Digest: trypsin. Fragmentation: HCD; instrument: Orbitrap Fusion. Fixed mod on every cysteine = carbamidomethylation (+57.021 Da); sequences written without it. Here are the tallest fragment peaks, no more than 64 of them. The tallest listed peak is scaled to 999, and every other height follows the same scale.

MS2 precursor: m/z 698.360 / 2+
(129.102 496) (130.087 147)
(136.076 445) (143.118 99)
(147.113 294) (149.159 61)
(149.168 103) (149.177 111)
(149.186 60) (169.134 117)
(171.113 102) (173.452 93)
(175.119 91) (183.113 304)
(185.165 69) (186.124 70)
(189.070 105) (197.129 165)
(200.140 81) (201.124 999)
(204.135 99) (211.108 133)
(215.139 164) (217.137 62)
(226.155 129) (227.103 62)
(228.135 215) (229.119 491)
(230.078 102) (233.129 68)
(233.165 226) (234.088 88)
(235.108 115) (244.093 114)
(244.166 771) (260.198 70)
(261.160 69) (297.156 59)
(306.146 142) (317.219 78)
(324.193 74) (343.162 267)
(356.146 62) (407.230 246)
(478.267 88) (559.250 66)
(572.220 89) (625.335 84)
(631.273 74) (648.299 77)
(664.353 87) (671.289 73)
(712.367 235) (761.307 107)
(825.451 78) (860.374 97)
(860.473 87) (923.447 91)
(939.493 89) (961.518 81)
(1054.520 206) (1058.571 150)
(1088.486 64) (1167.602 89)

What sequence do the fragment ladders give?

The neutral mass of the precursor (m/z 698.360, 2+) is 1394.705 Da.

y series read C-terminus first; origin at water plus a proton (19.018):
y1 147.113: +128.095 = K
y2 244.166: +97.053 = P
y3 407.230: +163.064 = Y
y4 478.267: +71.037 = A
y5 625.335: +147.068 = F
y6 712.367: +87.032 = S
y7 825.451: +113.084 = L/I
y8 939.493: +114.042 = N
y9 1054.520: +115.027 = D
y10 1167.602: +113.082 = L/I
MH+ exceeds the last y ion by 228.11, corresponding to maybe D + L/I, or E + V, or M + P; order not shown

From these steps alone: <gap 228.11>LDNLSFAYPK. L is written for L/I.

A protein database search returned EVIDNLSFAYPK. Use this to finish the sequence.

EV accounts for the 228.11 gap (calc. 228.111).
The peptide's calculated mass is 1394.708 Da.

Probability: 0.99
What each peak is: 129.102: y1-H2O; 130.087: y1-NH3; 136.076: immonium Y; 147.113: y1; 200.140: internal-NL-CO; 201.124: a2; 211.108: b2-H2O; 226.155: y2-H2O; 228.135: internal-NL; 229.119: b2; 230.078: internal-DN; 235.108: internal-SF; 244.166: y2; 306.146: internal-SFA; 324.193: b3-H2O; 343.162: internal-IDN; 407.230: y3; 478.267: y4; 625.335: y5; 712.367: y6; 825.451: y7; 939.493: y8; 1054.520: y9; 1167.602: y10
Probable co-eluting peptide: SDDRTGEVVEFPVTLDTSK (3+), giving 664.353: y6; 761.307: b7; 860.374: b8; 860.473: y8; 1088.486: b10